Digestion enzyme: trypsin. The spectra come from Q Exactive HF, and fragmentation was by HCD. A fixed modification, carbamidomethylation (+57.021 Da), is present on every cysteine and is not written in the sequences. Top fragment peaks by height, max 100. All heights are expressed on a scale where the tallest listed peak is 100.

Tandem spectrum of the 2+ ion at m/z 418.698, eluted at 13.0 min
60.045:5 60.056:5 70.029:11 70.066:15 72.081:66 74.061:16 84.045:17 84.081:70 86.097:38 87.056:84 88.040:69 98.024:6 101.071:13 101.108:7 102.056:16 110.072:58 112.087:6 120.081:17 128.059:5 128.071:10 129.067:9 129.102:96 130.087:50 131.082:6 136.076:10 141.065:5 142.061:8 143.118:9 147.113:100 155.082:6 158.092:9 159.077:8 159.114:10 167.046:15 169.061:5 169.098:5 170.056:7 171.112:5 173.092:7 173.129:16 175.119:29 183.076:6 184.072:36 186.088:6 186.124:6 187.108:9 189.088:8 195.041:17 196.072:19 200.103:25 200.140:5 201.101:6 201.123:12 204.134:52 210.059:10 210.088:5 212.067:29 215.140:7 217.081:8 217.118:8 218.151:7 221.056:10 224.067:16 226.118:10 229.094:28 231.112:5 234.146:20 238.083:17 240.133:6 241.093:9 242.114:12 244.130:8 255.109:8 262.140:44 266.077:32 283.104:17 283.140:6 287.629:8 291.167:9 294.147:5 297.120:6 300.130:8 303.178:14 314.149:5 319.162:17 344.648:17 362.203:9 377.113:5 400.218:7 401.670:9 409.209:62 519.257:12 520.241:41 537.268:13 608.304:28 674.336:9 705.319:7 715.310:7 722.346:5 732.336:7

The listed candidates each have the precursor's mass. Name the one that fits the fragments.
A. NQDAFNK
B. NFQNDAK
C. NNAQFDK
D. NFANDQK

Answer: C (NNAQFDK). The b and y ions that match come to 3 for A, 3 for B, 8 for C and 2 for D.

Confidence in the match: firm
Peak labels: 84.045: Q-17 immonium | 84.081: K-17 immonium | 87.056: a1 | 88.040: D immonium | 101.071: Q immonium | 101.108: K immonium | 120.081: F immonium | 129.102: y1-18 | 130.087: y1-17 | 147.113: y1 | 201.101: a2 | 212.067: b2-17 | 229.094: b2 | 244.130: y2-18 | 262.140: y2 | 283.104: b3-17 | 300.130: b3 | 409.209: y3 | 519.257: y4-18 | 520.241: y4-17 | 537.268: y4 | 608.304: y5 | 705.319: y6-17 | 722.346: y6